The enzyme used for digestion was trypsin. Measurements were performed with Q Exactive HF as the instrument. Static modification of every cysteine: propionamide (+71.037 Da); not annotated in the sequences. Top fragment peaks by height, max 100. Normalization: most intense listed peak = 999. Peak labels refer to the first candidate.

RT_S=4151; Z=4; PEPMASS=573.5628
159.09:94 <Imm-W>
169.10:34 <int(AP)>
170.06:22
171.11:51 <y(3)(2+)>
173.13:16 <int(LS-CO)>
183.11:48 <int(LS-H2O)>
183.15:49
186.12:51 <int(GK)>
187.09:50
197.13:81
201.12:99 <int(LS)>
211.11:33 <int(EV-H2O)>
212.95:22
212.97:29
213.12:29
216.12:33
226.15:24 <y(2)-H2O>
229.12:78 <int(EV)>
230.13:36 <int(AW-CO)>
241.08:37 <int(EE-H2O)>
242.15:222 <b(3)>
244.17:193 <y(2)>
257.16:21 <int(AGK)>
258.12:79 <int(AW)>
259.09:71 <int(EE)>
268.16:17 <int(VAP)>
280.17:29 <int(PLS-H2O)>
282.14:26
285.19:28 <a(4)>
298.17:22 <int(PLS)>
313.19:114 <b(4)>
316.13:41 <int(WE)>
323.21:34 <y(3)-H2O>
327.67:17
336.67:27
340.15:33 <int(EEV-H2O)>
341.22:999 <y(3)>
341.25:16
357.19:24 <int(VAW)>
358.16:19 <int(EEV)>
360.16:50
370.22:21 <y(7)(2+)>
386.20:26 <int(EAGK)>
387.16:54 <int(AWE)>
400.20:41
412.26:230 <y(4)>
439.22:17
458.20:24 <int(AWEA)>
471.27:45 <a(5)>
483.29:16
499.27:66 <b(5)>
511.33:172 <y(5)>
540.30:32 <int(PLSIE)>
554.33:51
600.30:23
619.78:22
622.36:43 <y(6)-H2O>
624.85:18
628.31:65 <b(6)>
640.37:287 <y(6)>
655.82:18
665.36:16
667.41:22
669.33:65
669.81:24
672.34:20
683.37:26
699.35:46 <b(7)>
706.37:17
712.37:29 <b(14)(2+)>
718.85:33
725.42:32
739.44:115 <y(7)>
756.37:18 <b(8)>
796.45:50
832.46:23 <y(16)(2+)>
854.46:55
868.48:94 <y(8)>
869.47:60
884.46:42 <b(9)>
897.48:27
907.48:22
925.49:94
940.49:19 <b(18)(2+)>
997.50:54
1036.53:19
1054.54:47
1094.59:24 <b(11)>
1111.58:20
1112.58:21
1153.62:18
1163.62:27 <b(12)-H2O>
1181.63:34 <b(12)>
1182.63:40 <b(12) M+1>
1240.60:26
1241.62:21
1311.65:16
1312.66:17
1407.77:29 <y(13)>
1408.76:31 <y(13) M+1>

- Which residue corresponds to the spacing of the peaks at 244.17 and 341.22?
  The observed gap, 97.05, agrees with the residue mass of proline (P), 97.05.

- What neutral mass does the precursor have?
  By the relation M = (m/z − 1.00728) × 4, M is 2290.222 Da.

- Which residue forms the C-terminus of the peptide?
  It is lysine (K).

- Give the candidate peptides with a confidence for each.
  - AAVAWEAGKPLSIEEVEVAPPK 99%

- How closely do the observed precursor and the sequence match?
  We calculate m/z 573.5625, so the error is +0.5 ppm.